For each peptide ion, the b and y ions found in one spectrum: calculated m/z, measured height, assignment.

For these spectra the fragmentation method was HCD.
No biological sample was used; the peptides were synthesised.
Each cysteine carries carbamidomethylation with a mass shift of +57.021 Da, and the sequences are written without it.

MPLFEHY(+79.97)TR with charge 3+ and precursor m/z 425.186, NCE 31
175.119;0.170 <y_1>
276.167;0.160 <y_2>
328.631;0.590 <y_4^2>
342.185;0.030 <b_3>
393.153;0.130 <y_5^2>
466.687;0.990 <y_6^2>
519.196;0.510 <y_3>
523.229;0.920 <y_7^2>
571.755;0.800 <y_8^2>
656.255;0.880 <y_4>
785.298;0.290 <y_5>
932.366;1.000 <y_6>
1045.450;0.240 <y_7>

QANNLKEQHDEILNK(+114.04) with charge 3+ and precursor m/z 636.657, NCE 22
200.103;0.110 <b_2>
261.156;0.910 <y_1>
375.199;0.430 <y_2>
488.283;0.140 <y_3>
491.751;0.040 <y_7^2>
555.781;0.120 <y_8^2>
589.781;0.100 <b_10^2>
620.302;0.060 <y_9^2>
654.302;0.190 <b_11^2>
684.349;0.080 <y_10^2>
710.844;0.370 <b_12^2>
767.386;0.530 <b_13^2>
797.913;0.080 <y_12^2>
798.410;0.120 <b_7>
824.408;1.000 <b_14^2>
845.436;0.110 <y_6>
854.934;0.280 <y_13^2>
890.453;0.130 <y_14^2>

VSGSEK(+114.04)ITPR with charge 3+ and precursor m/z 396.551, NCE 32
175.119;0.270 <y_1>
187.108;0.150 <b_2>
272.172;0.720 <y_2>
331.161;0.020 <b_4>
364.724;0.080 <y_5^2>
373.219;0.950 <y_3>
429.246;0.030 <y_6^2>
472.762;0.080 <y_7^2>
486.303;1.000 <y_4>
501.272;0.030 <y_8^2>
507.267;0.040 <b_9^2>
544.788;0.030 <y_9^2>
702.342;0.020 <b_6>
728.441;0.310 <y_5>
857.484;0.130 <y_6>
944.516;0.070 <y_7>
1001.537;0.020 <y_8>

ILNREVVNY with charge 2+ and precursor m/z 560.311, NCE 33
182.081;0.380 <y_1>
227.175;0.110 <b_2>
296.124;0.340 <y_2>
313.685;0.040 <b_5^2>
363.219;0.050 <b_6^2>
395.193;0.020 <y_3>
412.753;0.020 <b_7^2>
469.775;0.010 <b_8^2>
497.319;0.060 <b_4>
626.362;0.230 <b_5>
725.430;0.710 <b_6>
779.405;0.030 <y_6>
824.499;1.000 <b_7>
893.448;0.330 <y_7>
938.542;0.440 <b_8>
1006.532;0.150 <y_8>

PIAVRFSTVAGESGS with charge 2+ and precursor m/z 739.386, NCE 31
106.050;0.180 <y_1>
163.071;0.220 <y_2>
211.144;0.460 <b_2>
250.103;0.520 <y_3>
282.181;0.280 <b_3>
379.146;0.070 <y_4>
381.250;0.050 <b_4>
386.229;0.020 <b_7^2>
436.167;0.160 <y_5>
436.753;0.250 <b_8^2>
486.287;0.280 <b_9^2>
507.205;0.260 <y_6>
521.806;0.350 <b_10^2>
537.351;0.200 <b_5>
550.317;0.300 <b_11^2>
606.273;0.030 <y_7>
614.838;0.340 <b_12^2>
658.354;0.170 <b_13^2>
684.419;0.080 <b_6>
686.865;0.070 <b_14^2>
771.451;0.160 <b_7>
872.499;0.400 <b_8>
971.567;1.000 <b_9>
1042.604;0.940 <b_10>
1097.522;0.130 <y_11>
1099.626;0.580 <b_11>
1196.591;0.110 <y_12>
1228.668;0.840 <b_12>
1267.628;0.480 <y_13>
1315.700;0.080 <b_13>
1380.712;0.080 <y_14>

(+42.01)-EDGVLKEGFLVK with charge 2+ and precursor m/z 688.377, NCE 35
147.113;0.470 <y_1>
246.181;0.330 <y_2>
287.087;0.380 <b_2>
344.109;1.000 <b_3>
359.265;0.090 <y_3>
410.750;0.050 <y_7^2>
443.177;0.480 <b_4>
467.292;0.110 <y_8^2>
506.334;0.030 <y_4>
516.826;0.040 <y_9^2>
545.337;0.200 <y_10^2>
556.261;0.090 <b_5>
563.355;0.180 <y_5>
602.850;0.180 <y_11^2>
692.398;0.340 <y_6>
813.399;0.060 <b_7>
820.493;0.370 <y_7>
870.420;0.110 <b_8>
933.577;0.480 <y_8>
1017.489;0.080 <b_9>
1032.645;0.050 <y_9>
1089.667;0.060 <y_10>
1130.573;0.030 <b_10>
1204.694;0.070 <y_11>

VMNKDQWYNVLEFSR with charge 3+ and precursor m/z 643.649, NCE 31
175.119;0.070 <y_1>
231.116;0.070 <b_2>
262.151;0.060 <y_2>
326.177;0.030 <y_5^2>
409.219;0.270 <y_3>
451.713;0.020 <b_7^2>
473.254;0.050 <b_4>
533.245;0.030 <b_8^2>
538.262;0.570 <y_4>
588.281;0.030 <b_5>
590.266;0.070 <b_9^2>
639.800;0.040 <b_10^2>
651.346;1.000 <y_5>
716.340;0.090 <b_6>
750.414;0.290 <y_6>
792.894;0.010 <y_12^2>
849.915;0.060 <y_13^2>
864.457;0.550 <y_7>
902.419;0.150 <b_7>
915.436;0.020 <y_14^2>
1027.521;0.170 <y_8>
1065.482;0.050 <b_8>
1179.525;0.040 <b_9>
1213.600;0.030 <y_9>
1278.594;0.020 <b_10>
1341.659;0.010 <y_10>
1456.686;0.010 <y_11>

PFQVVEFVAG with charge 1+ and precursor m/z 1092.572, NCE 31
245.128;0.140 <b_2>
373.187;1.000 <b_3>
472.255;0.660 <b_4>
571.324;0.220 <b_5>
700.366;0.230 <b_6>
847.435;0.180 <b_7>
946.503;0.040 <b_8>
1017.540;0.020 <b_9>

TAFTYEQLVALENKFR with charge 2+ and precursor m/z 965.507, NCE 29
173.092;0.190 <b_2>
175.119;0.120 <y_1>
320.160;0.210 <b_3>
322.187;0.210 <y_2>
421.208;0.160 <b_4>
450.282;0.070 <y_3>
564.325;0.190 <y_4>
584.271;0.080 <b_5>
609.354;0.030 <y_10^2>
673.875;0.050 <y_11^2>
693.368;0.290 <y_5>
713.314;0.090 <b_6>
755.407;0.150 <y_12^2>
805.930;0.200 <y_13^2>
806.452;0.480 <y_6>
841.373;0.090 <b_7>
877.489;1.000 <y_7>
879.465;0.290 <y_14^2>
914.983;0.030 <y_15^2>
954.457;0.130 <b_8>
976.557;0.810 <y_8>
1053.525;0.060 <b_9>
1089.641;0.450 <y_9>
1124.562;0.040 <b_10>
1217.700;0.400 <y_10>
1346.743;0.400 <y_11>
1509.806;0.230 <y_12>
1610.854;0.140 <y_13>
1757.922;0.030 <y_14>

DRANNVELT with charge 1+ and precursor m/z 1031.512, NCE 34
233.150;0.020 <y_2>
272.135;0.200 <b_2>
343.172;0.120 <b_3>
362.192;0.010 <y_3>
457.215;0.150 <b_4>
571.258;0.160 <b_5>
670.327;0.080 <b_6>
799.369;0.740 <b_7>
912.453;0.260 <b_8>
916.485;1.000 <y_8>

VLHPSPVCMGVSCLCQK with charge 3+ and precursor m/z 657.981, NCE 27
147.113;0.160 <y_1>
275.171;0.040 <y_2>
350.219;0.150 <b_3>
398.178;0.120 <y_6^2>
435.202;0.190 <y_3>
445.731;0.130 <b_8^2>
447.712;0.040 <y_7^2>
511.252;0.100 <b_9^2>
534.303;0.060 <b_5>
539.762;0.250 <b_10^2>
548.286;0.180 <y_4>
589.296;0.110 <b_11^2>
621.759;0.050 <y_10^2>
708.317;0.250 <y_5>
730.425;0.420 <b_7>
795.349;1.000 <y_6>
890.455;0.320 <b_8>
894.417;0.210 <y_7>
951.439;0.480 <y_8>
1021.496;0.120 <b_9>
1078.517;0.390 <b_10>
1082.479;0.330 <y_9>
1177.586;0.060 <b_11>

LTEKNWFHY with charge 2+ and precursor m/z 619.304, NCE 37
182.081;0.100 <y_1>
215.139;0.230 <b_2>
319.140;1.000 <y_2>
447.716;0.070 <y_6^2>
466.208;0.230 <y_3>
472.277;0.020 <b_4>
528.767;0.020 <b_8^2>
562.762;0.040 <y_8^2>
586.320;0.070 <b_5>
652.288;0.150 <y_4>
766.331;0.190 <y_5>
772.399;0.070 <b_6>
894.426;0.180 <y_6>
919.467;0.040 <b_7>
1023.468;0.100 <y_7>
1124.516;0.060 <y_8>

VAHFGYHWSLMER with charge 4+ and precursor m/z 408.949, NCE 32
171.113;0.040 <b_2>
175.119;0.580 <y_1>
218.105;0.050 <y_3^2>
304.162;0.860 <y_2>
308.172;0.190 <b_3>
406.696;0.190 <b_7^2>
435.202;1.000 <y_3>
455.240;0.040 <b_4>
479.732;0.300 <y_7^2>
488.228;0.200 <y_11^3>
499.735;0.140 <b_8^2>
511.907;0.100 <y_12^3>
543.251;0.240 <b_9^2>
548.286;0.360 <y_4>
561.263;0.060 <y_8^2>
589.774;0.150 <y_9^2>
635.318;0.850 <y_5>
663.308;0.410 <y_10^2>
675.325;0.160 <b_6>
731.838;0.050 <y_11^2>
812.384;0.200 <b_7>
821.397;0.610 <y_6>
958.456;0.070 <y_7>

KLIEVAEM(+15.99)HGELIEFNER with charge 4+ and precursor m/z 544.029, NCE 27
175.119;0.040 <y_1>
242.186;0.010 <b_2>
283.140;0.070 <y_4^2>
304.162;0.040 <y_2>
355.270;0.010 <b_3>
418.204;0.180 <y_3>
484.313;0.020 <b_4>
562.792;0.020 <b_10^2>
565.273;0.480 <y_4>
583.381;0.050 <b_5>
627.313;0.560 <b_11^2>
683.855;1.000 <b_12^2>
694.315;0.500 <y_5>
740.397;0.210 <b_13^2>
804.919;0.170 <b_14^2>
807.400;0.010 <y_6>
878.453;0.020 <b_15^2>